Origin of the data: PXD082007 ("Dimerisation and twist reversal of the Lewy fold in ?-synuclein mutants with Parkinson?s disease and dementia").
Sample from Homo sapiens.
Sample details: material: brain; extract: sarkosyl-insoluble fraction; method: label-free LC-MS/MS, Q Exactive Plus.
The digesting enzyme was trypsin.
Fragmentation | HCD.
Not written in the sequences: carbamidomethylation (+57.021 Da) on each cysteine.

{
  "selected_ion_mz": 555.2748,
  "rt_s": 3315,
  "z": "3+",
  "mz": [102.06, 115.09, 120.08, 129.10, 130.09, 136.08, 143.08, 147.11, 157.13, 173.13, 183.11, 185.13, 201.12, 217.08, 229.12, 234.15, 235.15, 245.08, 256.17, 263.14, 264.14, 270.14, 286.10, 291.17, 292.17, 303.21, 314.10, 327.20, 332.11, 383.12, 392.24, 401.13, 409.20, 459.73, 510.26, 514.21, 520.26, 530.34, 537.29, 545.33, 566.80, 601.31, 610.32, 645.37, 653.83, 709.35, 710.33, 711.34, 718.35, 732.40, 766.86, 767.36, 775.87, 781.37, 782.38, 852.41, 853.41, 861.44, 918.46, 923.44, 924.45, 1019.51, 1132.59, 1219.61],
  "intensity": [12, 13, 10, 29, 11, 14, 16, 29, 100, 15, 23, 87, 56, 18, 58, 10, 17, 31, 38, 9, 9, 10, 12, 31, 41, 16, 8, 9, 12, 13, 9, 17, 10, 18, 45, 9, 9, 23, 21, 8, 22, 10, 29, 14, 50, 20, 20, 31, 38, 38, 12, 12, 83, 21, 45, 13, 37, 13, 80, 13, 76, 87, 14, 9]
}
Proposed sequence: IDESSLTGESDQVRK (prob. 0.99)
Chemical formula: C67H114N20O29
Cleavages seen: 13 of 14
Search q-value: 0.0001
Source protein: Plasma membrane calcium-transporting ATPase 2 (ATP2B2, Q01814)
Protein's organism: Homo sapiens
Interpreted peaks:
102.06: immonium E
129.10: y1-H2O
130.09: y1-NH3
147.11: y1
201.12: a2
217.08: ES internal
229.12: b2
245.08: DE internal
303.21: y2
314.10: DES-H2O internal
332.11: DES internal
459.73: y8^2+
510.26: y9^2+
514.21: b5-H2O
530.34: y4
566.80: y10^2+
601.31: y11-H2O^2+
610.32: y11^2+
645.37: y5
653.83: y12^2+
709.35: y13-H2O^2+
718.35: y13^2+
732.40: y6
766.86: y14-H2O^2+
767.36: y14-NH3^2+
775.87: y14^2+
861.44: y7
918.46: y8
1019.51: y9
1132.59: y10
Apparently also in the isolation window: ALAAAGYDVEK, 2+, precursor 554.29. Ions: b2 185.13, b3 256.17, b4 327.20, y6 710.33, y7 781.37, y8 852.41